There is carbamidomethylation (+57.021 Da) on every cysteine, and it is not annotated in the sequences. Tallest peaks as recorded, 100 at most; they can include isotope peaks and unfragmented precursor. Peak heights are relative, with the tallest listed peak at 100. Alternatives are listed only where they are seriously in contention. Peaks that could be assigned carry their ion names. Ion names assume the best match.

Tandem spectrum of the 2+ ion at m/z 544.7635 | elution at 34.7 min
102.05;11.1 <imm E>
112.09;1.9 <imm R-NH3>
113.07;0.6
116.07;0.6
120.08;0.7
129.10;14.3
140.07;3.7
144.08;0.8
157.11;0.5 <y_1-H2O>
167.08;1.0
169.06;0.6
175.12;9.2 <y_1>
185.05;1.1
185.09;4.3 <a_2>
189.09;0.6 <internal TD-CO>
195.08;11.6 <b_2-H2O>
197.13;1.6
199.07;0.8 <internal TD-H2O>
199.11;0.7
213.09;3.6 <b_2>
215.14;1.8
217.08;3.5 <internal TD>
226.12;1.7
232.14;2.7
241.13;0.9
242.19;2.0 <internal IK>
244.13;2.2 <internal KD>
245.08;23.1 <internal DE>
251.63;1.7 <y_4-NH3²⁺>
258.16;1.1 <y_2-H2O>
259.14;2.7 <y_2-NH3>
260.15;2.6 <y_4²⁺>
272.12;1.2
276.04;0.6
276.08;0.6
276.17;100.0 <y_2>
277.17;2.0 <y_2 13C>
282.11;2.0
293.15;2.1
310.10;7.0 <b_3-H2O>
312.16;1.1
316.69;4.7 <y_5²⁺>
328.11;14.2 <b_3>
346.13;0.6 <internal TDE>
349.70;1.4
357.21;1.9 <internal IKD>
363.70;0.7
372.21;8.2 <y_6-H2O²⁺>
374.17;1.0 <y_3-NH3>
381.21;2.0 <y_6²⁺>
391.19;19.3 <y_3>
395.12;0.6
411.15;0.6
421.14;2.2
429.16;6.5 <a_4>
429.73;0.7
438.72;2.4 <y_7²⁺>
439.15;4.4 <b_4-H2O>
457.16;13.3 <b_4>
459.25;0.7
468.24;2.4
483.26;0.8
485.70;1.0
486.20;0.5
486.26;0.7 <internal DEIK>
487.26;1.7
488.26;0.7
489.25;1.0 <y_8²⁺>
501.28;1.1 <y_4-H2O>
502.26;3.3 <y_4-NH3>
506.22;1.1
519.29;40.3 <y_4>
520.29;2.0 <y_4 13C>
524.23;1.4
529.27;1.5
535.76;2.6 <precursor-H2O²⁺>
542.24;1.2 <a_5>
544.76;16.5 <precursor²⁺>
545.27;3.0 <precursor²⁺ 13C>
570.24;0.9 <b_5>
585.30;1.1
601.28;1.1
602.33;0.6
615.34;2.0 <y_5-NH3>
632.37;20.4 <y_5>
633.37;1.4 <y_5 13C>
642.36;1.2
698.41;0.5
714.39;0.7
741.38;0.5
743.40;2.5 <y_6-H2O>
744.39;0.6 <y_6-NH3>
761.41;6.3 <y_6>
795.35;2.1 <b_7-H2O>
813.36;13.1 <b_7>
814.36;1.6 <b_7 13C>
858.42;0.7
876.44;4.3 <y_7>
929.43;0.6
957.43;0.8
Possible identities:
1. [Gln->pyro-Glu]-QTDEIKDTR (almost certain)
Modified residues: cyclisation to pyroglutamate on the N-terminus; Backbone bonds with an ion: 8 of 8; Residues the ladder does not order: none

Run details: The biological source of the sample is Homo sapiens. Proteins were subjected to digestion with trypsin. Fragmentation mode: HCD.